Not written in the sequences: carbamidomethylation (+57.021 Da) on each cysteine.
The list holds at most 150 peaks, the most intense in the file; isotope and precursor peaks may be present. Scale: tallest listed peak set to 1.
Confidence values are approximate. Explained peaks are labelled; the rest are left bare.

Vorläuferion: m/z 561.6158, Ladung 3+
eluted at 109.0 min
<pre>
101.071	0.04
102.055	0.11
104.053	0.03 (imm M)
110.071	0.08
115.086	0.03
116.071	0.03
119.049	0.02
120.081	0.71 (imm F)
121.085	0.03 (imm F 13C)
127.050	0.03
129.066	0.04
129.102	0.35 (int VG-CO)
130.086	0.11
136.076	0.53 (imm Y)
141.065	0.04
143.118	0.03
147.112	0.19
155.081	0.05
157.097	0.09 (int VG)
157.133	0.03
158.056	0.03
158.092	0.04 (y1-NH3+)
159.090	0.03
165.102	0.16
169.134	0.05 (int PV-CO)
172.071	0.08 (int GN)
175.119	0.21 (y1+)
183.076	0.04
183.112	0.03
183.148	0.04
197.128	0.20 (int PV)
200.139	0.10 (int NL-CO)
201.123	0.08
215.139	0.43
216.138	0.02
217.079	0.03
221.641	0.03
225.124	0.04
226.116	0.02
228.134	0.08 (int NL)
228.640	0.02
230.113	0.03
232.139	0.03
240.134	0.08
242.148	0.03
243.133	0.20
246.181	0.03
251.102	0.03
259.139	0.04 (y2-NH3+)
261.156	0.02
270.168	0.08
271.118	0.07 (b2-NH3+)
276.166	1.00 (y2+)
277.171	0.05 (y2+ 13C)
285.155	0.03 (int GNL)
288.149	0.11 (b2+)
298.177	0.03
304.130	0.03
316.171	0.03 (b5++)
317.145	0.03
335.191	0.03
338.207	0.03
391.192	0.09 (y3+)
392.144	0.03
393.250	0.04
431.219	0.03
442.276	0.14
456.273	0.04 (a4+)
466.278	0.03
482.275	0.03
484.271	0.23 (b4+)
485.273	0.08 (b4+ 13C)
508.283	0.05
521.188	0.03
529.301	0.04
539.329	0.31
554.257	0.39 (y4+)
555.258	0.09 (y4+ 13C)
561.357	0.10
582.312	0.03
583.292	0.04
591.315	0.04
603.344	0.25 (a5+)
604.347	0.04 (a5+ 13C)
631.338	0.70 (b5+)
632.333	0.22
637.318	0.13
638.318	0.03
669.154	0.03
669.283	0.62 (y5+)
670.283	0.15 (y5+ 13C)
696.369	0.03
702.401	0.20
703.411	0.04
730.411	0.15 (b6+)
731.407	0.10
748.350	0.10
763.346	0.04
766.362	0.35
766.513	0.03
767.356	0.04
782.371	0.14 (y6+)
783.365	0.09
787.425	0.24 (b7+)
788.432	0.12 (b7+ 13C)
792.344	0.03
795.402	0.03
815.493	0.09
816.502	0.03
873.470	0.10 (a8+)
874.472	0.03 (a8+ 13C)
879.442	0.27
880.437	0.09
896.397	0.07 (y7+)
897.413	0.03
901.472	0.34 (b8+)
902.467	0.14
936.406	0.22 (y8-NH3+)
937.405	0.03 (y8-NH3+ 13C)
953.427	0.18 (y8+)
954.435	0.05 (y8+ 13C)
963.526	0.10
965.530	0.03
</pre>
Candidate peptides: {"MRPVFVGNLDYDTR": "99%"}
PTMs: none; Theoretical neutral mass: 1681.8246 Da; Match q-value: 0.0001; Precursor neutral mass: 1681.826 Da; Order taken from the database: M1-R2, P3-V4

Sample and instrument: Digestion enzyme: trypsin. Data acquired on Q Exactive.